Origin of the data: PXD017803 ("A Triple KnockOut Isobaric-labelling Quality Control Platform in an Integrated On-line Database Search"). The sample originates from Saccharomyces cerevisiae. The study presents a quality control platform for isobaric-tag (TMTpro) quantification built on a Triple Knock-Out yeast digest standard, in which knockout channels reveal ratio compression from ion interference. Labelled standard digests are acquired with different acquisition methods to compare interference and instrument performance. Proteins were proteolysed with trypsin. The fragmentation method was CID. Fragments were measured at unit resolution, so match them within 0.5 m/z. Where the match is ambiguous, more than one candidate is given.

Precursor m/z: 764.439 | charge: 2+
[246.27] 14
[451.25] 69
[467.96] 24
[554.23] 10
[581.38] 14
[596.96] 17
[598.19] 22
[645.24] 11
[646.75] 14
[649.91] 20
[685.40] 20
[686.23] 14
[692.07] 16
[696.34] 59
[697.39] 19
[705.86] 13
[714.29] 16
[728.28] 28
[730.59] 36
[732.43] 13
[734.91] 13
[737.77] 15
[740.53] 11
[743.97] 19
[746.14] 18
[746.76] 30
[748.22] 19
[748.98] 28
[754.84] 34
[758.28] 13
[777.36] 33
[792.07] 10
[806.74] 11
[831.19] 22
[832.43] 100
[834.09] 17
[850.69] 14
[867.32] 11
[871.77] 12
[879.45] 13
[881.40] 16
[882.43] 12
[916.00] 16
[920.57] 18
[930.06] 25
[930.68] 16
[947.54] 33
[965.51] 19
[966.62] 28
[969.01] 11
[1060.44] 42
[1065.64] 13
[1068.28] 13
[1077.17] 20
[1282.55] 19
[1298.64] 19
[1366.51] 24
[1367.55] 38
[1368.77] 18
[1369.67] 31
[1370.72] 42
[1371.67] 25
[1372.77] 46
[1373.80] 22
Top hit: [iTRAQ8plex]-YLDFSFK[iTRAQ8plex]
Match probability: 0.99
Alternative assignments: none in contention
Elemental formula: C60[13C]14H110N14[15N]2O18; Monoisotopic mass: 1526.8594 Da; Share of listed intensity explained: 27%; Protein: Intermembrane lipid transfer protein VPS13 (VPS13, Q07878); Position in protein: 1398-1404; Protein's organism: Saccharomyces cerevisiae; Observed mass: 1526.863 Da
Fragment assignments:
m/z 451.25: y1
m/z 467.96: b1
m/z 581.38: b2
m/z 598.19: y2
m/z 685.40: y3
m/z 696.34: b3
m/z 697.39: b3 isotope
m/z 832.43: y4
m/z 947.54: y5
m/z 1060.44: y6